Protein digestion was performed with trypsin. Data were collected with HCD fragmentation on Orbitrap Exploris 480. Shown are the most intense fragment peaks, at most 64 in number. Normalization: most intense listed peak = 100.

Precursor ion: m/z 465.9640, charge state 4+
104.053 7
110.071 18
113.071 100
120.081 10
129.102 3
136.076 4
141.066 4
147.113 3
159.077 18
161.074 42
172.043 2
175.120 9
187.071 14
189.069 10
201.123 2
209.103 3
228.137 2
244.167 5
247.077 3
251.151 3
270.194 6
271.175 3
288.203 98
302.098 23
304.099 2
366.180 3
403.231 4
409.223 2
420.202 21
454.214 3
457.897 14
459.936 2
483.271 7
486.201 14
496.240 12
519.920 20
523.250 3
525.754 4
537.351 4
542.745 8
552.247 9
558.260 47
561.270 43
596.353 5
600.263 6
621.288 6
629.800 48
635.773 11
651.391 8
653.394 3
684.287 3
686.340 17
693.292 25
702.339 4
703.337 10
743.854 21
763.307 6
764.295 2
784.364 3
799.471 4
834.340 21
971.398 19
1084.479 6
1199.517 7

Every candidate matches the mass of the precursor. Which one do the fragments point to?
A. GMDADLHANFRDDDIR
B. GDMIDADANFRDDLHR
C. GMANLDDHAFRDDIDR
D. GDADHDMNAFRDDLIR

GMDADLHANFRDDDIR, option A. Matched b and y ions stand at 15 for A, 5 for B, 4 for C and 2 for D.

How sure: confident, 99%
Peak identities:
  104.053 imm. M
  110.071 imm. H
  120.081 imm. F
  159.077 internal DA-CO
  161.074 a2
  175.120 y1
  187.071 internal DA
  189.069 b2
  209.103 internal HA
  247.077 internal MD
  251.151 internal LH
  271.175 y2-NH3
  288.203 y2
  302.098 internal DAD
  304.099 b3
  366.180 internal DLH
  403.231 y3
  420.202 y10+++
  457.897 y11+++
  496.240 y12+++
  519.920 y13+++
  525.754 y8++
  558.260 y14+++
  561.270 y9++
  621.288 y10-NH3++
  629.800 y10++
  686.340 y11++
  743.854 y12++
Another precursor seems to contribute: RIPLGNFIAHQK [z=3] - y1 147.113, b2 270.194, y4 483.271, b5 537.351, y5 596.353, b6 651.391